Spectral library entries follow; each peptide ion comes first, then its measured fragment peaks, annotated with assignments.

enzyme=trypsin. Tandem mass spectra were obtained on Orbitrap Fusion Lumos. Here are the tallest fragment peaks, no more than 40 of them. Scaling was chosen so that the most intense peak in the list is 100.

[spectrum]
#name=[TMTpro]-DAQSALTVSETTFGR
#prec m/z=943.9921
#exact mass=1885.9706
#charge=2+
175.119 | 5 <y1>;
226.802 | 4;
226.824 | 37;
230.170 | 7;
420.241 | 28 <b1>;
487.265 | 5;
491.278 | 8 <b2>;
496.272 | 6;
536.803 | 3;
581.302 | 19 <y5>;
591.344 | 3 <a3>;
619.336 | 15 <b3>;
706.373 | 9 <b4>;
745.448 | 4;
777.406 | 14 <b5>;
797.378 | 10 <y7>;
890.490 | 16 <b6>;
896.440 | 7 <y8>;
921.978 | 9;
934.986 | 16 <parent-H2O++>;
973.526 | 6 <b7-H2O>;
991.540 | 7 <b7>;
997.492 | 13 <y9>;
1072.595 | 8 <b8-H2O>;
1090.614 | 4 <b8>;
1110.579 | 13 <y10>;
1181.613 | 8 <y11>;
1268.647 | 21 <y12>;
1396.704 | 8 <y13>;
1449.727 | 4 <y14-H2O>;
1467.740 | 45 <y14>;
1582.761 | 6;
1657.808 | 11;
1687.840 | 5;
1713.852 | 8;
1714.832 | 13;
1725.842 | 35;
1727.838 | 34;
1731.859 | 100;
1760.847 | 8
Reliability: high, 99%

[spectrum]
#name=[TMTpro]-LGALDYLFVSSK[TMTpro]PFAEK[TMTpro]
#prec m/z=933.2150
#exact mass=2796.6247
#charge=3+
136.076 | 7 <immonium Y>;
226.822 | 65;
230.170 | 19;
305.214 | 24 <cleaved tag>;
388.287 | 12;
390.304 | 7 <a1>;
418.299 | 32 <b1>;
451.319 | 27 <y1>;
475.320 | 12 <b2>;
546.357 | 18 <b3>;
580.362 | 10 <y2>;
607.378 | 8;
651.399 | 20 <y3>;
659.442 | 10 <b4>;
751.445 | 18 <y8++>;
774.468 | 57 <b5>;
800.980 | 9 <y9++>;
874.507 | 11 <y10++>;
895.521 | 100 <y5>;
927.545 | 7 <parent-NH3+++>;
937.532 | 35 <b6>;
938.551 | 15;
943.557 | 12 <b12-NH3++>;
952.067 | 20 <b12++>;
952.561 | 27 <b12++ isotope>;
1012.580 | 7 <y12++>;
1013.094 | 8;
1050.619 | 43 <b7>;
1174.659 | 10;
1197.675 | 24 <b8>;
1296.745 | 12 <b9>;
1318.747 | 8;
1319.268 | 21;
1319.753 | 15;
1320.253 | 35;
1321.757 | 22;
1322.260 | 52;
1501.884 | 16 <y8>;
2480.324 | 7;
2488.396 | 8
Reliability: high, 99%

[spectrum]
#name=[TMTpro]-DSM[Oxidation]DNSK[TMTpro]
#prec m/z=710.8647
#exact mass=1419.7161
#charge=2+
226.825 | 17;
230.170 | 7;
276.216 | 2;
305.215 | 3 <cleaved tag>;
420.242 | 11 <b1>;
451.320 | 4 <y1>;
479.278 | 4 <a2>;
507.274 | 3 <b2>;
538.352 | 4 <y2>;
592.364 | 2;
621.354 | 3;
642.857 | 2;
651.330 | 3;
652.395 | 13 <y3>;
669.860 | 3;
670.352 | 3;
678.367 | 2;
678.867 | 100 <parent-CH4SO++>;
701.857 | 3 <parent-H2O++>;
703.354 | 4;
705.338 | 9 <b4-CH4SO>;
767.423 | 3 <y4>;
769.332 | 3 <b4>;
819.381 | 4 <b5-CH4SO>;
824.445 | 4;
906.414 | 2 <b6-CH4SO>;
937.492 | 8 <y6-CH4SO>;
1001.491 | 3 <y6>;
1052.517 | 3;
1127.567 | 5;
1183.598 | 3;
1184.581 | 5;
1195.594 | 15;
1197.589 | 15;
1201.608 | 42;
1230.596 | 2;
1248.585 | 2;
1259.598 | 4;
1261.584 | 5;
1265.610 | 11
Reliability: high, 99%

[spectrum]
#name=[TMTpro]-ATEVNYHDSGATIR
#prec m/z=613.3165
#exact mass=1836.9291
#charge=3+
226.822 | 54;
230.171 | 10;
240.095 | 8;
253.093 | 11;
287.007 | 8;
299.061 | 8;
301.059 | 8;
355.069 | 22;
356.069 | 32;
357.068 | 36;
358.066 | 39;
376.253 | 11 <b1>;
428.716 | 40 <y8++>;
451.322 | 10;
477.300 | 14 <b2>;
517.308 | 14 <y5>;
534.870 | 7;
537.779 | 8;
604.341 | 55 <y6>;
604.406 | 30;
604.907 | 42;
606.342 | 64 <b3>;
705.410 | 27 <b4>;
719.368 | 80 <y7>;
766.989 | 7;
819.452 | 51 <b5>;
840.531 | 18;
841.530 | 44;
856.427 | 43 <y8>;
954.528 | 8 <a6>;
982.520 | 15 <b6>;
1019.500 | 13 <y9>;
1047.665 | 11;
1063.694 | 26;
1064.693 | 100;
1067.701 | 29;
1068.706 | 37;
1070.710 | 47;
1133.535 | 16 <y10>;
1526.951 | 21
Reliability: high, 99%